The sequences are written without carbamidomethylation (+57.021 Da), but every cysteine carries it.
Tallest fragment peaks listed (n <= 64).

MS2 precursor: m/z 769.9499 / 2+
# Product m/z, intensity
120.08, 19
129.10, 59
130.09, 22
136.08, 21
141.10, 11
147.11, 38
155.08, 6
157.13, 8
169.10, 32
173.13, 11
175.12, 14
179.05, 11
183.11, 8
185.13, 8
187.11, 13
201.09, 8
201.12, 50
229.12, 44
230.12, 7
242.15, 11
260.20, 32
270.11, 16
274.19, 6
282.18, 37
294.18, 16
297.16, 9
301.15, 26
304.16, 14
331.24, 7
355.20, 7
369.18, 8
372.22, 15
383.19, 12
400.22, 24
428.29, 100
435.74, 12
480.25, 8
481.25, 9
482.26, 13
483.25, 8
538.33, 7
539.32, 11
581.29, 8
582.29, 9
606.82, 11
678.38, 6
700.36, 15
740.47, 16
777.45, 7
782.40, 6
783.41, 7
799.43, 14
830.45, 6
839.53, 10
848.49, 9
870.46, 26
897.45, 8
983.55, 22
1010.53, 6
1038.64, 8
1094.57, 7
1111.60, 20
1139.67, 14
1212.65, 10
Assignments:
y1	147.11
y2	260.20
y3	331.24
y4	428.29
y7	740.47
y8	839.53
y11	1139.67
b3	301.15
b4	400.22
b7	700.36
b8	799.43
b9	870.46
b9++	435.74
b10	983.55
b11	1111.60
y1-H2O	129.10
y1-NH3	130.09
y5-NH3	539.32
b2-NH3	169.10
b4-NH3	383.19
b8-NH3	782.40
b11-NH3	1094.57
a4	372.22
internal AL-CO	157.13
internal VT-CO	173.13
internal VT-H2O	183.11
internal AL	185.13
internal VT	201.12
internal LQ	242.15
internal PAL	282.18
internal QPA	297.16
Best candidate: KGDVTAQVALQPALK 99%
Molecular formula: C68H119N19O21

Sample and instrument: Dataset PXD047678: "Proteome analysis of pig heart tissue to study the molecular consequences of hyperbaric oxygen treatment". The sample derives from Sus scrofa domesticus. Conditions of this sample: material: heart tissue (left ventricle); treatment: control (normobaric ventilation); extract: Triton X-100 insoluble pellet (myofilaments). Protease for the digest: trypsin. These are HCD spectra acquired on Q Exactive.